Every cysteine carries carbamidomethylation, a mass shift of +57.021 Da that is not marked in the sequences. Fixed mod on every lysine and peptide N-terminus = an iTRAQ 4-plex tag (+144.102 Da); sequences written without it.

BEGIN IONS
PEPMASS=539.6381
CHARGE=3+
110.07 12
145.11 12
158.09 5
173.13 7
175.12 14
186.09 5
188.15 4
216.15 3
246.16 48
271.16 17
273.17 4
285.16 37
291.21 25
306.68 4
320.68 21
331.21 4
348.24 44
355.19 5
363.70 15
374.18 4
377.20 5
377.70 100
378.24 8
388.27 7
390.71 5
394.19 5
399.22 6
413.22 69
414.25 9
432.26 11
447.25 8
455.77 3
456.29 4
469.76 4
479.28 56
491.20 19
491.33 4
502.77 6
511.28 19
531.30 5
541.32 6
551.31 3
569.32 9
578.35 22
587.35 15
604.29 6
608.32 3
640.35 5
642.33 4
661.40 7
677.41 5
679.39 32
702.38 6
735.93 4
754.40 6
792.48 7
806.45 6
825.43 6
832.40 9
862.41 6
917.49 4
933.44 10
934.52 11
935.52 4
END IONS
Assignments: {"imm H": 110.07, "cleaved tag": 145.11, "internal-AN-CO": 158.09, "internal-AN": 186.09, "b4++": 285.16, "y1": 291.21, "b5++": 320.68, "b2": 331.21, "y2": 348.24, "b6++": 377.70, "b7++": 413.22, "b3-H2O": 414.25, "b3": 432.26, "b8++": 469.76, "y3": 479.28, "b9-H2O++": 511.28, "a4": 541.32, "b4-H2O": 551.31, "b4": 569.32, "y4": 578.35, "b5": 640.35, "y5": 679.39, "b6": 754.40, "y6": 792.48, "b7": 825.43}
Peptide candidates:
* SVTHANALTVMGK	99%
Modifications: only the fixed ones
Chemical formula: C64[13C]6H121N19[15N]2O20S
Precursor error: -2.1 ppm
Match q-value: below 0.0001
Taxon: Mus musculus
Precursor neutral mass: 1615.892 Da

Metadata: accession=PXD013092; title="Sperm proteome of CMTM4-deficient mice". The sample was obtained from Mus musculus. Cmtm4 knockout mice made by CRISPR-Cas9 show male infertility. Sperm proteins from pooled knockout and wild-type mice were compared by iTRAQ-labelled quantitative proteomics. Sample details: material: sperm; itraq mix: Cmtm4 knockout and wild type. Proteolysis: trypsin. Acquired on Q Exactive.